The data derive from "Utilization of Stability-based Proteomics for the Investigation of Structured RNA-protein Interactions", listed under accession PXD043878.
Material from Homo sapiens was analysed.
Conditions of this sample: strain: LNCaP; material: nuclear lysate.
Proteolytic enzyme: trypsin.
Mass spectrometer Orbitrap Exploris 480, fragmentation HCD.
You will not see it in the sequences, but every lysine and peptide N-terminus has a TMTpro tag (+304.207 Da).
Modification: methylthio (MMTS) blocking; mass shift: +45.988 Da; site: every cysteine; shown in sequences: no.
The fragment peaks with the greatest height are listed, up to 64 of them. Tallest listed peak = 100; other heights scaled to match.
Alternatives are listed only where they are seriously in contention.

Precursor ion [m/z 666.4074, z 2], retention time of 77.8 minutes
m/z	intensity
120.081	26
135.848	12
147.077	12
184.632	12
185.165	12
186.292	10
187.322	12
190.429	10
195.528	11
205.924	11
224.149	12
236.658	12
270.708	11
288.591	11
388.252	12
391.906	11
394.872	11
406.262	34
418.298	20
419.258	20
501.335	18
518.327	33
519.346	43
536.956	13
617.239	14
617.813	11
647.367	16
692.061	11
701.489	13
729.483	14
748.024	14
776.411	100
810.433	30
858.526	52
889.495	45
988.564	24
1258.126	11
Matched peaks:
- 419.258: b1
- 518.327: b2
- 647.367: b3
- 776.411: b4
- 889.495: b5
- 988.564: b6
Proposed peptide: NVEELVIVL (confidence 0.99)
Mods: only the fixed ones
Calculated mass: 1330.8033 Da
Precursor error: -2.3 ppm
Share of listed intensity explained: 32%
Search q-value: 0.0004
Protein match: Coatomer subunit beta (COPB1, P53618)
Peptide ends: one end was not made by the enzyme
Stretches of unproven order: I7-L9